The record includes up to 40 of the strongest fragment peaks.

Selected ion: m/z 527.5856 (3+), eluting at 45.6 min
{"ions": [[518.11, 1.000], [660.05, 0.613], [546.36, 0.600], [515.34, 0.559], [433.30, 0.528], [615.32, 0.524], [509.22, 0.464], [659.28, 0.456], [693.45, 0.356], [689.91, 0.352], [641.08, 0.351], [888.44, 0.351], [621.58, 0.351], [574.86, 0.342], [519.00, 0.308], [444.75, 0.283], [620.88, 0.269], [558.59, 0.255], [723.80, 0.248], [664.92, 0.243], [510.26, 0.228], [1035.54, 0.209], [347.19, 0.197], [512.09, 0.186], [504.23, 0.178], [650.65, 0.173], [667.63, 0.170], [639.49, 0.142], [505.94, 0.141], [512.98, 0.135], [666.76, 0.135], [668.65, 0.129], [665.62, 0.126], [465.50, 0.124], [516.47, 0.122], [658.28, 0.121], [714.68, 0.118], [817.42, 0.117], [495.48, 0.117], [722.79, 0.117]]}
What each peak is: 433.30 is y3 +EER; 546.36 is y4 +I; 693.45 is y5 +F; 347.19 is y5++; 512.09 is y8++ +EEA; 689.91 is y11++ +DKI; 817.42 is b7; 888.44 is b8 +A; 444.75 is b8++; 1035.54 is b9 +F; 518.11 is b9++; 574.86 is b10++ +I; 639.49 is b11++ +E
Putative IDs:
1. SDDKIEEAFIEER, confident, 99%
Elemental formula: C67H105N17O27 | Error: -1.0 ppm | Explained intensity: 41% | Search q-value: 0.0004 | Precursor neutral mass: 1579.735 Da | Order not fixed by the main ion series: S1-D2, D3-I5, E12-R13

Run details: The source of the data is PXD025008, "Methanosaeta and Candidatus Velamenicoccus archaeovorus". Differential ultracentrifugation (10 000 S and 100 S), protein extraction, SDS-PAGE with 10 slices per lane, in-gel trypsin digestion, C18 ZipTip cleanup, Easy-nLC II nano-HPLC with LTQ Orbitrap Velos MS/MS. Conditions of this sample: run type: fraction series; organism: Methanosaeta and Candidatus Velamenicoccus archaeovorus (enrichment culture); material: cells; medium: methanogenic medium with limonene as carbon source; fraction: gel slice 10. Proteolysis was carried out with trypsin. The instrument in this experiment was LTQ Orbitrap Velos; ions were fragmented by CID. Expect fragment mass errors of up to 0.5 m/z.